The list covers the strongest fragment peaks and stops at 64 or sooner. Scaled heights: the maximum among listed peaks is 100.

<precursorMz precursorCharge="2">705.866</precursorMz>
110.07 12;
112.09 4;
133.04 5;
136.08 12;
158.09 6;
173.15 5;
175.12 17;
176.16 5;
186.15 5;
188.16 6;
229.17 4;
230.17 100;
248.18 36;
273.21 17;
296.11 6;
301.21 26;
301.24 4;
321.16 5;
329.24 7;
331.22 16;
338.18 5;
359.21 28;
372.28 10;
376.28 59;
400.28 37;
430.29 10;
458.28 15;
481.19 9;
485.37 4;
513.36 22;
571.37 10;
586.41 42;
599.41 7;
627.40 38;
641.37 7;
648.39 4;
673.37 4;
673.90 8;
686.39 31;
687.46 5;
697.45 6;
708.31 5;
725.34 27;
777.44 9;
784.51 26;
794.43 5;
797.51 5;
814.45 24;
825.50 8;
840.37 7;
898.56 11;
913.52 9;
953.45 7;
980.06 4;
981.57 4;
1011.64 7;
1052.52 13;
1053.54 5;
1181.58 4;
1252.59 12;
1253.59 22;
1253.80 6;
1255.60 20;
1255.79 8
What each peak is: [(230.17, "whole tag"), (686.39, "b_4"), (359.21, "b_1"), (725.34, "y_5"), (814.45, "b_5"), (175.12, "y_1"), (331.22, "a_1"), (458.28, "b_2"), (1052.52, "y_8"), (136.08, "immonium Y"), (571.37, "b_3"), (430.29, "a_2"), (481.19, "y_3-NH3"), (913.52, "b_6"), (953.45, "y_7"), (840.37, "y_6"), (158.09, "y_1-NH3"), (708.31, "y_5-NH3"), (338.18, "y_2"), (321.16, "y_2-NH3"), (133.04, "immonium C(cam)"), (112.09, "immonium R-NH3")]
Proposed peptide: [+229.1629]-EVLDQVC[+57.0215]YR [99%]
Modifications: a TMT 6/10/11-plex tag on the N-terminus and carbamidomethylation on C7 | Theoretical neutral mass: 1409.7176 Da | Intensity explained: 40% | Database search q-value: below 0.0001 | Precursor neutral mass: 1409.717 Da | Order taken from the database: none

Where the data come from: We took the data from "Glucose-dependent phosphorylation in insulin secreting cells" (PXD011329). In terms of species, the sample is from Rattus norvegicus. RIPA lysis, TCEP reduction, iodoacetamide alkylation, methanol/chloroform precipitation, trypsin/LysC digestion, TMT10plex labelling and pooling, TiO2 phosphopeptide enrichment; nano RP-LC MS/MS on an LTQ Orbitrap Elite with C18 PepMap columns. Conditions of this sample: strain: INS-1E; material: cell lysate; medium: Krebs-Ringer bicarbonate HEPES buffer; multiplexed conditions: high glucose 16.7 mM and low glucose 2.5 mM at 5, 30 and 60 min. Protease used: trypsin. Instrument | LTQ Orbitrap Elite.